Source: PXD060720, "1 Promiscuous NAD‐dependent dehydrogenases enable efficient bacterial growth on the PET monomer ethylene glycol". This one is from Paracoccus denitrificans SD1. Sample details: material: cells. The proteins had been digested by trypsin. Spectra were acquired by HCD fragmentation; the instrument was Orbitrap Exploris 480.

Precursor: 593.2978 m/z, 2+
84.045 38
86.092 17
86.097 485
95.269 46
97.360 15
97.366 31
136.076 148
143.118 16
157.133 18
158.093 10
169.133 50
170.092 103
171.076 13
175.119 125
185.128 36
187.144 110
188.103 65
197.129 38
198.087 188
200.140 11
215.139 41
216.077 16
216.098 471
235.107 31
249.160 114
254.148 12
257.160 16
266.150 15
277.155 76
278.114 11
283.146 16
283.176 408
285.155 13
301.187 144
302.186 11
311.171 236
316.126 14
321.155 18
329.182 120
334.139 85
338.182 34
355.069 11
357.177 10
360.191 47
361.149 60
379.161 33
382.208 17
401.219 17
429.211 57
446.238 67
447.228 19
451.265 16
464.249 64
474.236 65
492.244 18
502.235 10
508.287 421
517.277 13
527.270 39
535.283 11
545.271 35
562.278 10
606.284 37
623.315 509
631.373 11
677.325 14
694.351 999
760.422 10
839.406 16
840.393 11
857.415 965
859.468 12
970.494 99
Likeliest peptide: GGTLYAN[Deamidated]GLYR
Chance of being right: 0.99
Mods: deamidation on N7; Calculated monoisotopic mass: 1184.5826 Da; Bonds covered: 8 of 10; Protein match: Glycine oxidase (Pden_0041, A1AY14); Residues the ladder does not order: G1-T3
Peak assignments:
m/z 86.097: imm L/I
m/z 136.076: imm Y
m/z 158.093: y1-NH3
m/z 175.119: y1
m/z 187.144: int TL-CO
m/z 188.103: a3
m/z 197.129: int TL-H2O
m/z 198.087: b3-H2O
m/z 215.139: int TL
m/z 216.098: b3
m/z 235.107: int YA
m/z 249.160: int LY-CO
m/z 277.155: int LY
m/z 301.187: a4
m/z 311.171: b4-H2O
m/z 321.155: y2-NH3
m/z 329.182: b4
m/z 338.182: y2
m/z 357.177: int AN[Deamidated]GL
m/z 429.211: y7++
m/z 451.265: y3
m/z 464.249: a5
m/z 474.236: b5-H2O
m/z 492.244: b5
m/z 508.287: y4
m/z 527.270: y9-H2O++
m/z 545.271: b6-H2O
m/z 606.284: y5-NH3
m/z 623.315: y5
m/z 677.325: y6-NH3
m/z 694.351: y6
m/z 840.393: y7-NH3
m/z 857.415: y7
m/z 970.494: y8